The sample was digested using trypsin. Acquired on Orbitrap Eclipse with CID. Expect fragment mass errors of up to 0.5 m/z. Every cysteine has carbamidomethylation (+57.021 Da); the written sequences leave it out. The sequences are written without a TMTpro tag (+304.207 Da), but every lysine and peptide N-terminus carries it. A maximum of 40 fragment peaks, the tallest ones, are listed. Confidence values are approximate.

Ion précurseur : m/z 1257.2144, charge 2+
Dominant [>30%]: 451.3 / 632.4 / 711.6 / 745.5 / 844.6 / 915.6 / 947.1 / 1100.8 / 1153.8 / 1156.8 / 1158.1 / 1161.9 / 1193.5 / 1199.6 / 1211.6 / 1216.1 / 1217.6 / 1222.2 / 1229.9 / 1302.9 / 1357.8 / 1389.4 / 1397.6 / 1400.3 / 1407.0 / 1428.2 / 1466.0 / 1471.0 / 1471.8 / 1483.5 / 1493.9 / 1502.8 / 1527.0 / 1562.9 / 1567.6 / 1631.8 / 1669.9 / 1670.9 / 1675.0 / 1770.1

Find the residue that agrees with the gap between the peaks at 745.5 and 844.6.
A difference of 99.1 is observed; it matches valine (V), residue mass 99.1.

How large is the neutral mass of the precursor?
Result 2512.414 Da; calc: (m/z − 1.00728) × 2.

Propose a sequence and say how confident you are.
DVLLVAQGEMALEEFLK
Estimated probability: 99%
Close rivals: n/a

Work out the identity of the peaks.
451.3: y1; 632.4: b3; 711.6: y3; 745.5: b4; 844.6: b5; 915.6: b6; 1100.8: b8; 1153.8: y7; 1229.9: b9; 1471.0: y10; 1471.8: y10+i; 1669.9: y12; 1670.9: y12+i

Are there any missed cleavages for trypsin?
No.

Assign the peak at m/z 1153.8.
The signal at m/z 1153.8 corresponds to y7, namely the last 7 residues (ALEEFLK), charge 1+.

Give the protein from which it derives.
Cytoplasmic dynein 1 heavy chain 1 (DYNC1H1, Q14204), residues 1448 to 1464.

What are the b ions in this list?
b3, b4, b5, b6, b8 and b9.